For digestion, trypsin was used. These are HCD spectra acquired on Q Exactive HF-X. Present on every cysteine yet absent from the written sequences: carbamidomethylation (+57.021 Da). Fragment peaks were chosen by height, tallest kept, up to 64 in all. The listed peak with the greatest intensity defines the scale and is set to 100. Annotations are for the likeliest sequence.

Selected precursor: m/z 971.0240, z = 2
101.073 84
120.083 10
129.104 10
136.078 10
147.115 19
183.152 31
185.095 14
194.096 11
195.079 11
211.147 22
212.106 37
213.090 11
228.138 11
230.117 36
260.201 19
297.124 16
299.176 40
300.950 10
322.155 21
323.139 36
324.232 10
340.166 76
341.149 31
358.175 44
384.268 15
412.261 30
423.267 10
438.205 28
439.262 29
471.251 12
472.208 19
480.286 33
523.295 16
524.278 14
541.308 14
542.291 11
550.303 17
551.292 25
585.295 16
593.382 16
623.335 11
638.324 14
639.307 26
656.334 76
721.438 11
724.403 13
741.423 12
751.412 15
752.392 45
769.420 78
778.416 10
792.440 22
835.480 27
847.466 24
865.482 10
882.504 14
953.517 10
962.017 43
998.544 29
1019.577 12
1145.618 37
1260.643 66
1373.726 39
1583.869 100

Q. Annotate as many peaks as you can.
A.
- y1, 147.12
- y2, 260.20
- y3, 423.27
- y4, 480.29
- y6, 721.44
- y7, 835.48
- y8, 998.54
- y9, 1145.62
- y10, 1260.64
- y11, 1373.73
- y13, 1583.87
- y13^2, 792.44
- b2, 230.12
- b3, 358.18
- y1-H2O, 129.10
- y14-H2O^2, 847.47
- b2-H2O, 212.11
- b2-NH3, 213.09
- b3-H2O, 340.17
- b3-NH3, 341.15
- b4-NH3, 438.21
- b5-H2O, 550.30
- b5-NH3, 551.29
- b7-H2O, 778.42
- a1, 101.07
- prec-H2O^2, 962.02
- int PL-CO, 183.15
- int PL, 211.15
- int QLG, 299.18
- int PLL, 324.23
- int PLLD, 439.26
- imm(F), 120.08
- imm(Y), 136.08

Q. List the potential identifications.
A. QTQPLLDFYNQLGYLK (99%)

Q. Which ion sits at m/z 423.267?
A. It is y3 at m/z 423.267: the last 3 residues (YLK), charge 1+.

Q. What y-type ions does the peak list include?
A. y1, y2, y3, y4, y6, y7, y8, y9, y10, y11 and y13.

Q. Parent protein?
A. Adenylate kinase (adk, A0A1D2KD15, Brochothrix thermosphacta), residues 178 to 193.

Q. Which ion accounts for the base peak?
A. The peak at m/z 1583.869 comes from y13, that is, the last 13 residues (PLLDFYNQLGYLK), charge 1+.